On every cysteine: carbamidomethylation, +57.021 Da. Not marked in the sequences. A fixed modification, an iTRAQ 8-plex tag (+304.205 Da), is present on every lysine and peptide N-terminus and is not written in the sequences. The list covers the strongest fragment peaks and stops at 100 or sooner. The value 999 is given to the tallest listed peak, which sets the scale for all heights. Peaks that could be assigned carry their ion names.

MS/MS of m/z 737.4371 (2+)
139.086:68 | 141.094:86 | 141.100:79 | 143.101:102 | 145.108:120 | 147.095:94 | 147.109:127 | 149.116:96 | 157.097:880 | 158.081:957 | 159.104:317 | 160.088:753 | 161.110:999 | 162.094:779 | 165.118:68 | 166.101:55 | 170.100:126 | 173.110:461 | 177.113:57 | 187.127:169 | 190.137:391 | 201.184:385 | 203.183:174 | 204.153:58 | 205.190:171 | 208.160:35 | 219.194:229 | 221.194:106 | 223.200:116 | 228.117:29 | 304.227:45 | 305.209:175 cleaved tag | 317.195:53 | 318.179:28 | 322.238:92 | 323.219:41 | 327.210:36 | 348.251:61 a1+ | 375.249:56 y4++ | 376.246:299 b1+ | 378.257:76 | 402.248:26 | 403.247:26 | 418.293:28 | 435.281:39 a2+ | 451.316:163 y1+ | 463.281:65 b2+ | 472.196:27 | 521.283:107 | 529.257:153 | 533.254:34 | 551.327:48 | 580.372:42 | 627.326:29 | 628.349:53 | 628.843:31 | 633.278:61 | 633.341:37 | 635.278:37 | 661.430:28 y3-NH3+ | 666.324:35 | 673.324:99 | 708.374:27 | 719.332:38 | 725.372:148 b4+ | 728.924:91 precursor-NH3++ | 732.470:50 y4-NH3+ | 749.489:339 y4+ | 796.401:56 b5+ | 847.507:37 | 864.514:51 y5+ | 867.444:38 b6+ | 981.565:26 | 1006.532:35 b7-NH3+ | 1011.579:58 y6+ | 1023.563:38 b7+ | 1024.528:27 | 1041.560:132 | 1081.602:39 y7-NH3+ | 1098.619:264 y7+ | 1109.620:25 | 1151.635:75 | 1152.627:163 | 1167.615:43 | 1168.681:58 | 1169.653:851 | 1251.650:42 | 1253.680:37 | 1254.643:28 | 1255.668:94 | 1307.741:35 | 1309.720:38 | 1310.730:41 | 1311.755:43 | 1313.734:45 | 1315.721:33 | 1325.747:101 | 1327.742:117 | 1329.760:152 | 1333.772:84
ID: ASFDAARK
ID confidence: 0.90
Also possible: none found
PTMs: only the fixed ones
Molecular formula: C51[13C]14H108N18[15N]2O18
Explained intensity: 15%
Bonds covered: 7 of 7
Protein match: Uncharacterized protein (PTTT1_LOCUS34870, A0A8J9SRC8)
Residues: 45-52
Measured neutral mass: 1472.860 Da
Stretches of unproven order: none

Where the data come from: Sample organism: Phaeodactylum tricornutum. Sample details: material: cells. Digestion enzyme: trypsin. Source instrument: LTQ Orbitrap Velos.